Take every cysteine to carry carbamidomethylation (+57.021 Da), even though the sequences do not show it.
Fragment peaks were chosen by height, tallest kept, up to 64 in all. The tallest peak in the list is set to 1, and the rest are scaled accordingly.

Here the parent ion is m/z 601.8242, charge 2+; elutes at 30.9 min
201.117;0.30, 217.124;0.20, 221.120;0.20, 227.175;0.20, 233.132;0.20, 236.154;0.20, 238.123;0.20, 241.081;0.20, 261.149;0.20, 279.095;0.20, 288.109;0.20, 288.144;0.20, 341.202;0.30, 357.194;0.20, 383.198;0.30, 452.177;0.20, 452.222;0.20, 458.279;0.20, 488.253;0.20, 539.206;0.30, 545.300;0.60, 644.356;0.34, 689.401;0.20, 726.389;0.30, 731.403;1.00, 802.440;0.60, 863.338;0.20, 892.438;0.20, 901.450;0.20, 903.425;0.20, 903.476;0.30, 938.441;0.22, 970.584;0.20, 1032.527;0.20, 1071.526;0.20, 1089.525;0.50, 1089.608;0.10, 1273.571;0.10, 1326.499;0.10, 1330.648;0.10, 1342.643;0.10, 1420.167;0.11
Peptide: IGETASVSPVSR
ID confidence: 99%
Mods: none
Precursor error: +3.0 ppm
Share of listed intensity explained: 35%
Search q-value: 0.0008
Residues whose order the peaks leave open: I1-G2, S6-V7, P9-R12
What each peak is: 731.403 -> y7, 802.440 -> y8, 545.300 -> y5, 903.476 -> y9, 383.198 -> b4-H2O, 458.279 -> y4, 357.194 -> y7-H2O++, 1032.527 -> y10, 1071.526 -> y11-H2O

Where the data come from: The sample originates from Oncorhynchus mykiss. Sample details: material: posterior intestinal mucosa; treatment: Yersinia ruckeri biotype 1 (CSF007-82) bath exposure; time: 3 days post exposure; extract: FASP tryptic digest. Digestion of the proteins employed trypsin. Tandem mass spectra were obtained on TripleTOF 5600.